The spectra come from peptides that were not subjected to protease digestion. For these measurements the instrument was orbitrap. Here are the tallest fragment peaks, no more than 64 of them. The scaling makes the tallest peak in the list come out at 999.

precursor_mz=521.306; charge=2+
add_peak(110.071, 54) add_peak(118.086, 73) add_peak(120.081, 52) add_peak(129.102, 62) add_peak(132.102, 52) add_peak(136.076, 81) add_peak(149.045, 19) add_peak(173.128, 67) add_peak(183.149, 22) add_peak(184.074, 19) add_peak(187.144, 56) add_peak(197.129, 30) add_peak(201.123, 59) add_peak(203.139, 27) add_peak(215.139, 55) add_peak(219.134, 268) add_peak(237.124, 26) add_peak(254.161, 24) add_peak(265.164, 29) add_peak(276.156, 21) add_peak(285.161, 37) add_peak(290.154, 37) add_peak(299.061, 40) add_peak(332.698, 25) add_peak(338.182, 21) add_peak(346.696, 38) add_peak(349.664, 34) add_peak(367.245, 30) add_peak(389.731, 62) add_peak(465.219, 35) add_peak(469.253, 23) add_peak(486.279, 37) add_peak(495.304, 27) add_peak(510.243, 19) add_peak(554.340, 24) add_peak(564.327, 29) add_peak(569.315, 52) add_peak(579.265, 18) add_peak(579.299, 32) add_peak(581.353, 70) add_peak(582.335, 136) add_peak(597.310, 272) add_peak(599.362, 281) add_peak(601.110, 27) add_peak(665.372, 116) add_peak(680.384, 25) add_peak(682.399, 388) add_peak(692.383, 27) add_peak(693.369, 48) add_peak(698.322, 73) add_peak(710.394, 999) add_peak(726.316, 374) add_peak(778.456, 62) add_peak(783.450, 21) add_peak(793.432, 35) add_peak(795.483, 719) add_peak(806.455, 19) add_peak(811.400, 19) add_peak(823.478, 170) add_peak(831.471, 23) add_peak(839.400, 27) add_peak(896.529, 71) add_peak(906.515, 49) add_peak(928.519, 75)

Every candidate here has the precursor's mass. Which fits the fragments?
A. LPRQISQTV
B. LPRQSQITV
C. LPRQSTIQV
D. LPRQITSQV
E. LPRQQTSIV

LPRQSQITV, candidate B. The matched b and y ions number 7 for A, 9 for B, 6 for C, 5 for D and 5 for E.

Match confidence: confident
Peaks accounted for: 118.086 y(1)+; 219.134 y(2)+; 831.471 y(7)+; 928.519 y(8)+; 367.245 b(3)+; 495.304 b(4)+; 582.335 b(5)+; 710.394 b(6)+; 823.478 b(7)+; 201.123 y(2)-H2O+; 564.327 b(5)-H2O+; 692.383 b(6)-H2O+; 693.369 b(6)-NH3+; 346.696 b(6)-H2O++; 806.455 b(7)-NH3+; 906.515 b(8)-H2O+; 183.149 a(2)+; 554.340 a(5)+; 682.399 a(6)+; 795.483 a(7)+; 469.253 internal PRQS; 597.310 internal PRQSQ